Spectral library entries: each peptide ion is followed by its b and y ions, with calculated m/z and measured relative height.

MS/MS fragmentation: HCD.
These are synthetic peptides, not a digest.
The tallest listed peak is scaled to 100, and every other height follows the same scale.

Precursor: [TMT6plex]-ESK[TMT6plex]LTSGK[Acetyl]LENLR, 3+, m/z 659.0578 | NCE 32
#1 175.119 [77] y1
#2 288.203 [9] y2
#3 359.213 [30] b1
#4 402.246 [57] y3
#5 446.245 [6] b2
#6 458.797 [32] b4^2
#7 509.321 [29] b5^2
#8 531.289 [11] y4
#9 552.837 [24] b6^2
#10 581.348 [14] b7^2
#11 644.373 [55] y5
#12 666.400 [100] b8^2
#13 722.942 [36] b9^2
#14 765.464 [7] y11^2
#15 787.464 [47] b10^2
#16 808.980 [21] y12^2
#17 814.478 [7] y6
#18 844.485 [38] b11^2
#19 871.500 [13] y7
#20 901.027 [31] b12^2
#21 958.532 [23] y8
#22 1059.579 [12] y9
#23 1161.688 [6] b7
#24 1172.663 [12] y10

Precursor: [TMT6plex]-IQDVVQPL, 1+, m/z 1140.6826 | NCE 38
#1 132.102 [1] y1
#2 229.155 [3] y2
#3 343.254 [18] b1
#4 471.313 [10] b2
#5 586.340 [100] b3
#6 685.408 [35] b4
#7 784.477 [16] b5
#8 912.535 [6] b6

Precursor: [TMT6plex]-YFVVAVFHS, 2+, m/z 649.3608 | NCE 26
#1 243.109 [93] y2
#2 390.177 [37] y3
#3 393.234 [6] b1
#4 489.246 [7] y4
#5 540.302 [5] b2
#6 560.283 [6] y5
#7 596.839 [92] b8^2
#8 639.370 [12] b3
#9 659.351 [2] y6
#10 738.439 [22] b4
#11 758.420 [1] y7
#12 809.476 [57] b5
#13 905.488 [3] y8
#14 908.544 [92] b6
#15 1055.613 [100] b7

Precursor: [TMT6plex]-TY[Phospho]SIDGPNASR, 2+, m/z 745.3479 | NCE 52
#1 175.119 [100] y1
#2 262.151 [22] y2
#3 331.218 [54] b1
#4 333.188 [19] y3
#5 447.231 [4] y4
#6 544.284 [12] y5
#7 574.248 [22] b2
#8 601.305 [95] y6
#9 661.280 [31] b3
#10 716.332 [3] y7
#11 774.364 [7] b4
#12 889.391 [18] b5
#13 916.448 [2] y9
#14 946.412 [9] b6

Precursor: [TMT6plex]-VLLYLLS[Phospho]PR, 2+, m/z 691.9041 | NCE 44
#1 175.119 [42] y1
#2 272.172 [100] y2
#3 329.239 [69] b1
#4 442.323 [69] b2
#5 555.407 [86] b3
#6 718.470 [58] b4
#7 831.554 [22] b5
#8 944.638 [4] b6

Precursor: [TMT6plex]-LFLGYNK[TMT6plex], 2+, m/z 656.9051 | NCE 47
#1 343.254 [100] b1
#2 376.276 [21] y1
#3 490.319 [63] y2
#4 603.407 [12] b3
#5 653.382 [6] y3
#6 660.428 [14] b4
#7 710.403 [15] y4
#8 823.488 [8] y5
#9 937.534 [1] b6
#10 970.556 [4] y6

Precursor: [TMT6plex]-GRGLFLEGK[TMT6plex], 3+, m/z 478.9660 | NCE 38
#1 217.152 [3] y2^2
#2 222.150 [13] b2^2
#3 250.661 [10] b3^2
#4 287.192 [2] b1
#5 307.203 [7] b4^2
#6 338.216 [1] y4^2
#7 376.276 [20] y1
#8 380.737 [23] b5^2
#9 433.297 [100] y2
#10 437.279 [14] b6^2
#11 443.293 [3] b2
#12 500.314 [1] b3
#13 501.800 [27] b7^2
#14 530.311 [6] b8^2
#15 562.340 [78] y3
#16 613.398 [3] b4
#17 675.424 [25] y4
#18 760.467 [7] b5
#19 822.492 [6] y5
#20 873.551 [2] b6
#21 935.576 [1] y6
#22 992.598 [3] y7
#23 1002.593 [4] b7
#24 1059.615 [2] b8

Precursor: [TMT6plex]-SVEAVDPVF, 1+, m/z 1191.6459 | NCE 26
#1 317.202 [1] b1
#2 362.207 [1] y3
#3 416.271 [2] b2
#4 545.313 [7] b3
#5 616.350 [12] b4
#6 715.419 [23] b5
#7 830.446 [100] b6
#8 927.498 [3] b7
#9 1026.567 [14] b8

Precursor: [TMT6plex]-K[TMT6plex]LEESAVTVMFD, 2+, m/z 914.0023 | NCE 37
#1 281.113 [13] y2
#2 412.154 [1] y3
#3 558.837 [100] b6^2
#4 587.428 [11] b1
#5 608.371 [73] b7^2
#6 658.895 [64] b8^2
#7 700.512 [3] b2
#8 708.429 [5] b9^2
#9 829.555 [4] b3
#10 958.597 [5] b4
#11 1045.629 [7] b5
#12 1116.667 [13] b6
#13 1215.735 [8] b7
#14 1316.783 [4] b8

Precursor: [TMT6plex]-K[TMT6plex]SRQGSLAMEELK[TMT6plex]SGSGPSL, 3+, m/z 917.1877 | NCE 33
#1 316.187 [52] y3
#2 373.208 [18] y4
#3 415.784 [20] b3^2
#4 587.428 [16] b1
#5 604.294 [18] y7
#6 608.382 [25] b7^2
#7 643.901 [30] b8^2
#8 709.421 [32] b9^2
#9 773.942 [64] b10^2
#10 838.464 [100] b11^2
#11 895.006 [34] b12^2
#12 896.472 [36] y16^2
#13 961.552 [41] y8
#14 1038.552 [16] y18^2
#15 1073.635 [36] b13^2
#16 1074.636 [52] y9
#17 1189.177 [20] b16^2
#18 1203.678 [36] y10
#19 1217.688 [30] b17^2
#20 1332.721 [18] y11
#21 1463.761 [16] y12

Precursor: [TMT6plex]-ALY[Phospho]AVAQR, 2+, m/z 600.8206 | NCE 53
#1 175.119 [100] y1
#2 301.207 [99] b1
#3 303.178 [17] y2
#4 374.215 [19] y3
#5 414.291 [84] b2
#6 473.283 [5] y4
#7 544.320 [6] y5
#8 657.321 [43] b3
#9 728.358 [16] b4
#10 827.427 [2] b5

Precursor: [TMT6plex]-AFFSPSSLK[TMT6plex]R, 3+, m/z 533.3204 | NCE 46
#1 175.119 [64] y1
#2 266.692 [2] y2^2
#3 301.207 [76] b1
#4 323.234 [2] y3^2
#5 366.750 [3] y4^2
#6 448.276 [100] b2
#7 458.793 [9] y6^2
#8 502.309 [6] y7^2
#9 532.377 [5] y2
#10 575.843 [4] y8^2
#11 595.344 [59] b3
#12 649.377 [7] y9^2
#13 682.376 [43] b4
#14 732.493 [4] y4
#15 819.525 [5] y5
#16 866.461 [4] b6
#17 916.578 [25] y6
#18 953.493 [7] b7
#19 1003.610 [14] y7
#20 1150.678 [9] y8
#21 1297.747 [3] y9

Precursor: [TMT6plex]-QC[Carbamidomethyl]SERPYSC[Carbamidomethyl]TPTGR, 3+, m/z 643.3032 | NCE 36
#1 175.119 [80] y1
#2 358.229 [25] b1
#3 430.241 [40] y4
#4 445.721 [85] b5^2
#5 518.259 [35] b2
#6 597.788 [30] y10^2
#7 605.291 [30] b3
#8 691.319 [20] y6
#9 699.311 [30] b9^2
#10 734.334 [35] b4
#11 749.834 [45] b10^2
#12 778.351 [50] y7
#13 785.840 [30] y13^2
#14 848.885 [20] b12^2
#15 877.395 [35] b13^2
#16 1038.467 [100] y9